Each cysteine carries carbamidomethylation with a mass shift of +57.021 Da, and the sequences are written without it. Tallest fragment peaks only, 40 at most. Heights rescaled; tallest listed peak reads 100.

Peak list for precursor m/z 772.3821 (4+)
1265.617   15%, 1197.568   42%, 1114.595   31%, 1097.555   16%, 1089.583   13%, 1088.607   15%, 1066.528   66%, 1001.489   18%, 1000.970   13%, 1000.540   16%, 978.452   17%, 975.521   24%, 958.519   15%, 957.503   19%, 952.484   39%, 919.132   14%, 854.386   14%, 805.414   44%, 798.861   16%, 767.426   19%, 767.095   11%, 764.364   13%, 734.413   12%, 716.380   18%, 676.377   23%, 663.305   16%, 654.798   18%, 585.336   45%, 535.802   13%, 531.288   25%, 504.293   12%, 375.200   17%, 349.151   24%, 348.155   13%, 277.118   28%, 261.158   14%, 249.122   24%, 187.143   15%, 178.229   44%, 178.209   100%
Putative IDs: {"FEALEK(+114.04)IAAYLQSDQFCK(+114.04)MPINNK": "35%", "anything else": "65%"}
Precursor neutral mass: 3085.499 Da
Matched peaks: 585.336 [y5] | 277.118 [b2] | 249.122 [a2] | 716.380 [y6] | 375.200 [y3] | 958.519 [y7] | 1265.617 [y9] | 261.158 [y2] | 348.155 [b3]

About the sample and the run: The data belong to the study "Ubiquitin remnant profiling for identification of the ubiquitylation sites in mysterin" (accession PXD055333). The material is from Homo sapiens. Sample details: strain: HEK293T; material: cells; genotype: mysterin RING finger mutant (H4014N) overexpression; extract: K-ε-GG ubiquitin remnant peptide enrichment. Digested with trypsin. Spectra were recorded on Orbitrap Fusion Lumos using HCD fragmentation.